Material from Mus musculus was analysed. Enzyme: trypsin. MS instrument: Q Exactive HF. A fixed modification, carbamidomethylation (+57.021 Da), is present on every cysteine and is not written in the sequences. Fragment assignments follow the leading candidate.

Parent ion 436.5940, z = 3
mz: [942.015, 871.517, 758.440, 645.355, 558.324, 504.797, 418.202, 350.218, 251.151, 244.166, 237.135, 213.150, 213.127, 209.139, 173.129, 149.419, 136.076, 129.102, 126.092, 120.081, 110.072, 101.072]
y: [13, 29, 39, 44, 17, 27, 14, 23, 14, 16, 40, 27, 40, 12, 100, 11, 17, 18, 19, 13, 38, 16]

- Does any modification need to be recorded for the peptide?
  Yes, record acetylation on K9.

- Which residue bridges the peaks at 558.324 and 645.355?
  A difference of 87.031 is observed; it matches serine (S), residue mass 87.032.

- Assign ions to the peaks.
  y2 244.166
y4++ 251.151
y5 558.324
y6 645.355
y7 758.440
y8 871.517
y9++ 504.797
y1-H2O 129.102
a2 173.129
int VH-CO 209.139
int VH 237.135
int VHL 350.218
immonium H 110.072
immonium K(ac)-NH3 126.092

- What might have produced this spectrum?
  TVVHLLSGK[Acetyl]SPK
Confidence in the match: 0.99
Runners-up: none in contention

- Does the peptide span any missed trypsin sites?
  None were missed.

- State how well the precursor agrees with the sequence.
  Since the calculated m/z is 436.5942, the error works out to -0.5 ppm.

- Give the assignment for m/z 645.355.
  At m/z 645.355: y6, corresponding to the last 6 residues (SGKSPK), charge 1+.